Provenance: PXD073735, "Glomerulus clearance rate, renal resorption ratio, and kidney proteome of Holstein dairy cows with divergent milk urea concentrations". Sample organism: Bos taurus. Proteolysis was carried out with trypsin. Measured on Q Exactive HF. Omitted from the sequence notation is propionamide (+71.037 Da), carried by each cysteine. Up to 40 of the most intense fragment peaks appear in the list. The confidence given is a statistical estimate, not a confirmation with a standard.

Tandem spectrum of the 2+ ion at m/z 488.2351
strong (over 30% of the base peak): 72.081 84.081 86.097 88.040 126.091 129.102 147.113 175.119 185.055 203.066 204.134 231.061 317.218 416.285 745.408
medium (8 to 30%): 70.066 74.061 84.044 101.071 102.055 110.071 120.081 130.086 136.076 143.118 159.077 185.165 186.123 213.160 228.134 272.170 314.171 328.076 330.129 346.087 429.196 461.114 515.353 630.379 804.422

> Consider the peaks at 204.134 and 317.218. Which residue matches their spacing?
For a gap of 113.084, the match is leucine or isoleucine (L/I), with residue mass 113.084.

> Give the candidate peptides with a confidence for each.
#1 DDDDVVIGK: 0.99

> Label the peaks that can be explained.
204.134 (y2); 86.097 (imm L/I); 231.061 (b2); 317.218 (y3); 203.066 (a2); 72.081 (imm V); 84.081 (imm K-NH3); 129.102 (y1-H2O); 88.040 (a1); 147.113 (y1); 416.285 (y4); 745.408 (y7); 630.379 (y6); 461.114 (b4); 330.129 (int. DDV); 429.196 (int. DDVV); 515.353 (y5); 346.087 (b3); 185.165 (int. VI-CO); 186.123 (y2-H2O); 314.171 (int. DVV); 130.086 (y1-NH3); 213.160 (int. VI); 328.076 (b3-H2O)

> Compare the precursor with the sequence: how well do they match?
We calculate m/z 488.2351, so the error is 0.0 ppm.

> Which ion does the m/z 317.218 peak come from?
The annotation at m/z 317.218 is y3, which stands for the last 3 residues (IGK), charge 1+.

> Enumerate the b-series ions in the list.
b2, b3 and b4.

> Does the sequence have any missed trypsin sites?
There are none.